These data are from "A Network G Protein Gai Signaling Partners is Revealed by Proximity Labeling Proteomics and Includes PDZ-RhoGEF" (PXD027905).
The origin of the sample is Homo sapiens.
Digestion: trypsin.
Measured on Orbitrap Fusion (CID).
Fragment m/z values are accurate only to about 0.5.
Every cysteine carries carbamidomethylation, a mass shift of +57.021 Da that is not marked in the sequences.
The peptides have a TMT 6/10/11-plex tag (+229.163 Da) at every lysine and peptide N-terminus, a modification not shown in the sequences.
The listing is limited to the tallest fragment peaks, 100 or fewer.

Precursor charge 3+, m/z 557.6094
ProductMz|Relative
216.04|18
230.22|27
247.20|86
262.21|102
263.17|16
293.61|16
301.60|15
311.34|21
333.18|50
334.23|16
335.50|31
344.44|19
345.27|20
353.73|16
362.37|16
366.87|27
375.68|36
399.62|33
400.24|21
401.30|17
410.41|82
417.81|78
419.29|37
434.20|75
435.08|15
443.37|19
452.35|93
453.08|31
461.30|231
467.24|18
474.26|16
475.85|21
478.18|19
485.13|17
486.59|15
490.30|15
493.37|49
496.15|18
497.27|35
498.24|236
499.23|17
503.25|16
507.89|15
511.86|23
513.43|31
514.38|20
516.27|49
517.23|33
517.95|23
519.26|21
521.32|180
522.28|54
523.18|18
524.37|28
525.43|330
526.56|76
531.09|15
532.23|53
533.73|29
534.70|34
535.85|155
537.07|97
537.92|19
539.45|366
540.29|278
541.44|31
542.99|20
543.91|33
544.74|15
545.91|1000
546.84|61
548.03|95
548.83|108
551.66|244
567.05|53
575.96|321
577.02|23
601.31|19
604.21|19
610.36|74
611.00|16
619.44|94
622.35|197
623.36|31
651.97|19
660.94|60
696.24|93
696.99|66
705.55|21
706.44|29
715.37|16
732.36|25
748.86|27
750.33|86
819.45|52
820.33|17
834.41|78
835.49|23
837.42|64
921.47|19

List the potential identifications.
NSTSSQSQTSTASR
Probability: 99%
Other possibilities: nothing close

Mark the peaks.
ion	m/z
y2	262.21
y3	333.18
y7 2+	375.68
y8-H2O 2+	410.41
y8 2+	419.29
y4	434.20
y4 13C	435.08
b7-H2O 2+	452.35
b7 2+	461.30
y5	521.32
y5 13C	522.28
b8 2+	525.43
b3	532.23
precursor-H2O 3+	551.66
b9 2+	575.96
b4 or b10 2+	619.44
y6	622.35
y6 13C	623.36
b5	706.44
b13 2+	748.86
y7	750.33
b6	834.41
b6 13C	835.49
y8	837.42

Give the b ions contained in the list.
b3, b5, b6, b7, b8, b9 and b13.